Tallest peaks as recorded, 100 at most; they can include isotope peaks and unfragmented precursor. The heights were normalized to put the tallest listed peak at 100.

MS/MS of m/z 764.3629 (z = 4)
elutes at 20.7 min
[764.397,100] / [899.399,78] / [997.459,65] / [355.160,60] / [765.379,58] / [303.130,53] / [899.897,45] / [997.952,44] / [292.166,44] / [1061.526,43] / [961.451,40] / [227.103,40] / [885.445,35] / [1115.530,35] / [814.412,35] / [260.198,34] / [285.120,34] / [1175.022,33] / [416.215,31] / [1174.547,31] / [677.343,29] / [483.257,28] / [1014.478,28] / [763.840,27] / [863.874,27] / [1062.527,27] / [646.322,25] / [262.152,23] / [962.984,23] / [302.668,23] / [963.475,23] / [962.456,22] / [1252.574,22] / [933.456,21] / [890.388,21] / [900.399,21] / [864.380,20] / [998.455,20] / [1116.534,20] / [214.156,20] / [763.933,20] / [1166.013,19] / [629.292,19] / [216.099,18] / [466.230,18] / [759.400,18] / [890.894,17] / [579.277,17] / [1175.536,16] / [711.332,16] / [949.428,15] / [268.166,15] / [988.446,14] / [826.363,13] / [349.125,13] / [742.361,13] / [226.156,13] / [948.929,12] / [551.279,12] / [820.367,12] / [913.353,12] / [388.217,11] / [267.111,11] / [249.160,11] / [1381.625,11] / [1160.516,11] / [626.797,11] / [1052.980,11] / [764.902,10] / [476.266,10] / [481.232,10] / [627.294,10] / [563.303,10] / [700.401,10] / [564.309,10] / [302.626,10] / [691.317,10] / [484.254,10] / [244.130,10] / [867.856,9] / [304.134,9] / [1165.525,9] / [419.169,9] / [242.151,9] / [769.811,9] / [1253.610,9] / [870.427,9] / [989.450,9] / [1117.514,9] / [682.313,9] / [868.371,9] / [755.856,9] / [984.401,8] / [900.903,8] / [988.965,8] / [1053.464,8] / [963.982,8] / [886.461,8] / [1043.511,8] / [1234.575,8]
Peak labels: 260.20 is y2, 476.27 is y4, 563.30 is y5, 677.34 is y6, 814.41 is y7, 885.45 is y8, 1014.48 is y9, 1115.53 is y10, 1252.57 is y11, 626.80 is y11++, 1381.63 is y12, 691.32 is y12++, 755.86 is y13++, 820.37 is y14++, 863.87 is y15++, 899.40 is y16++, 948.93 is y17++, 997.46 is y18++, 1174.55 is y21++, 303.13 is b3, 416.22 is b4, 579.28 is b5, 933.46 is b8, 1061.53 is b9, 1234.58 is y11-H2O, 682.31 is y12-H2O++, 890.39 is y16-H2O++, 988.45 is y18-H2O++, 988.97 is y18-NH3++, 1052.98 is y19-NH3++, 1117.51 is y20-NH3++, 1165.53 is y21-H2O++, 1166.01 is y21-NH3++, 285.12 is b3-H2O, 1043.51 is b9-H2O, 961.45 is b17-H2O++, 388.22 is a4, 551.28 is a5, 214.16 is int QI-CO, 216.10 is int SQ, 226.16 is int KP, 227.10 is int PE, 242.15 is int QI, 267.11 is int EH, 268.17 is int PVA, 292.17 is int YK, 355.16 is int PEQ, 483.26 is int KPEQ, 304.13 is b3 isotope, 627.29 is y11++ isotope, 864.38 is y15++ isotope, 890.89 is y16-H2O++ isotope, 899.90 is y16++ isotope, 900.40 is y16++ 2nd isotope, 900.90 is y16++ 3rd isotope, 949.43 is y17++ isotope, 997.95 is y18++ isotope, 998.46 is y18++ 2nd isotope, 1062.53 is b9 isotope, 1116.53 is y10 isotope
Potential peptides:
* SSQIYKPEQPVASEEEHTEAHNSSELK [very high]
Mass error: +0.4 ppm
Explained intensity: 67%
Protein: Expressed conserved protein (EmuJ_001101300, A0A068YMG2)

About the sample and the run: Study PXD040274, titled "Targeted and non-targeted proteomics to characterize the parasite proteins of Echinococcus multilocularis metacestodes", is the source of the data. Derived from Echinococcus multilocularis. Experimental condition: material: metacestode vesicle tissue; method: nanoLC C18, Q Exactive, data-dependent label-free. The protease used was trypsin. Fragmentation mode: HCD.